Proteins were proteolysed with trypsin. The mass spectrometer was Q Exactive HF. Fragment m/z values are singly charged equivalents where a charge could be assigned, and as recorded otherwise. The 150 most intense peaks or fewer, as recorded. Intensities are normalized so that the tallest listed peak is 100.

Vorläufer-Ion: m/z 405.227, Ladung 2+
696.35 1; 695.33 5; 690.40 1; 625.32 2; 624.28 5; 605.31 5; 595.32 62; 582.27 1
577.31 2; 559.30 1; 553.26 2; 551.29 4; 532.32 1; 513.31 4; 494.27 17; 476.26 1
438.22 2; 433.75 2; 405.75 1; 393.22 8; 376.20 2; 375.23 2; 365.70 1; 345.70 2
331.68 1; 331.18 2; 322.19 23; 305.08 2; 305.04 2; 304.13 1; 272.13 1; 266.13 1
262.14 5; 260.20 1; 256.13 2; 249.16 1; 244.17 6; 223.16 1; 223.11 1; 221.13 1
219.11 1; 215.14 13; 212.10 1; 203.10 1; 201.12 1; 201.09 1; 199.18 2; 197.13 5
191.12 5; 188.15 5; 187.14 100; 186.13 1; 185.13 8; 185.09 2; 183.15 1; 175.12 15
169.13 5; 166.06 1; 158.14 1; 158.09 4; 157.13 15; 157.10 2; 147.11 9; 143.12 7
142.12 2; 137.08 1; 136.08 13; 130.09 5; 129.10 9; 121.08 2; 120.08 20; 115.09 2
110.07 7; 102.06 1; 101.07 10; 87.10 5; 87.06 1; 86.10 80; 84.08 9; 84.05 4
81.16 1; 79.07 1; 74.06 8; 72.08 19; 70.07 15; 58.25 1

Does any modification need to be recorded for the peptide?
No, none to report.

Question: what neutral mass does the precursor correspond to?
By the relation M = (m/z − 1.00728) × 2, M is 808.439 Da.

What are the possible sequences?
TLTTAFR (confidence 0.90)

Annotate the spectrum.
74.06 a1, 86.10 imm(L/I), 87.10 imm(L/I) isotope, 120.08 imm(F), 121.08 imm(F) isotope, 158.09 y1-NH3, 175.12 y1, 185.09 TT-H2O internal, 187.14 a2, 188.15 a2 isotope, 191.12 AF-CO internal, 197.13 b2-H2O, 203.10 TT internal, 215.14 b2, 219.11 AF internal, 322.19 y2, 345.70 y6-H2O^2, 376.20 y3-NH3, 393.22 y3, 476.26 y4-H2O, 494.27 y4, 577.31 y5-H2O, 595.32 y5, 690.40 y6-H2O

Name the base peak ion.
m/z 187.14 is due to a2, that is, the first 2 residues (TL), charge 1+, minus CO.

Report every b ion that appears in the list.
b2.

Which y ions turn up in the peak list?
y1, y2, y3, y4 and y5.

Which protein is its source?
Dolichyl-phosphate-mannose--protein mannosyltransferase (SMACR_02375, A0A8S8ZR10), residues 479 to 485.